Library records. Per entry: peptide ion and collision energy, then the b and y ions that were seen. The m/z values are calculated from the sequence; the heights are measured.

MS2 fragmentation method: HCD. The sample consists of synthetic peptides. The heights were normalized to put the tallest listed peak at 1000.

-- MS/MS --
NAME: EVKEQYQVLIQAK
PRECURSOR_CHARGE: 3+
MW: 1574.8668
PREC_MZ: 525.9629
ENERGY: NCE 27
m/z  intensity  assignment
147.113  20  y1
218.150  70  y2
229.118  40  b2
230.150  10  y4 2+
286.692  80  y5 2+
336.226  40  y6 2+
346.208  160  y3
389.193  40  b6 2+
453.222  60  b7 2+
459.293  530  y4
481.787  10  y8 2+
486.256  10  b4
572.377  1000  y5
614.314  90  b5
671.445  900  y6
674.385  240  y11 2+
777.378  110  b6
799.504  180  y7
905.436  80  b7
1004.505  40  b8

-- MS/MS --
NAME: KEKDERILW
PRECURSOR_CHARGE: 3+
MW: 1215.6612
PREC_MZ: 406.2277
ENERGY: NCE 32
m/z  intensity  assignment
205.097  1000  y1
258.145  115  b2
318.181  154  y2
393.709  923  b6 2+
450.251  333  b7 2+
480.269  103  y7 2+
501.267  128  b4
506.793  410  b8 2+
544.790  38  y8 2+
587.366  244  y4
630.309  90  b5
716.409  115  y5
786.410  103  b6
831.436  218  y6
899.495  51  b7
959.531  128  y7

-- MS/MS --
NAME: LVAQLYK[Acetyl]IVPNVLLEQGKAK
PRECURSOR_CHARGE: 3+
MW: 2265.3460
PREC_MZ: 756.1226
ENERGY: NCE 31
m/z  intensity  assignment
147.113  20  y1
213.160  250  b2
284.197  120  b3
403.266  50  y4
412.255  80  b4
429.758  60  b7 2+
525.340  60  b5
531.325  70  y5
598.854  360  y11 2+
648.388  110  y12 2+
660.367  130  y6
688.403  70  b6
704.930  30  y13 2+
773.452  180  y7
789.983  80  y14 2+
858.508  180  b7
871.514  130  y15 2+
886.536  180  y8
928.056  60  y16 2+
971.592  90  b8
985.604  60  y9
1070.661  30  b9
1099.647  70  y10
1196.700  1000  y11
1295.768  250  y12
1408.852  120  y13
1578.958  30  y14

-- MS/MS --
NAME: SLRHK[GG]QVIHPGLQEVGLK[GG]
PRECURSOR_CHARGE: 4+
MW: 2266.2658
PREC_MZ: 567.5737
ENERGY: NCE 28
m/z  intensity  assignment
201.123  30  b2
261.156  820  y1
368.714  50  b5 2+
374.240  220  y2
405.235  30  b9 3+
431.261  210  y3
432.744  50  b6 2+
456.593  110  b11 3+
482.278  70  b7 2+
494.283  150  b4
527.798  140  y9 2+
530.330  70  y4
536.974  270  b13 3+
538.820  120  b8 2+
579.988  740  b14 3+
607.349  910  b9 2+
613.011  190  b15 3+
632.018  430  b16 3+
669.713  80  b17 3+
684.386  50  b11 2+
740.928  140  b12 2+
804.958  150  b13 2+
869.479  550  b14 2+
919.013  110  b15 2+
947.524  1000  b16 2+
1054.589  30  y9
1076.632  80  b8
1213.691  60  b9

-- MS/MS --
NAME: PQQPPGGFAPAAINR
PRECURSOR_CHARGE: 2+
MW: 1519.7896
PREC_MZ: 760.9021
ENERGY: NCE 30
m/z  intensity  assignment
175.119  20  y1
226.119  400  b2
289.162  20  y2
354.177  460  b3
402.246  10  y3
451.230  40  b4
473.283  20  y4
535.791  130  y11 2+
584.317  1000  y12 2+
641.373  150  y6
648.346  10  y13 2+
712.410  70  y7
859.478  30  y8
880.431  20  b9
916.500  40  y9
973.521  70  y10
1070.574  290  y11
1167.627  850  y12
1295.686  90  y13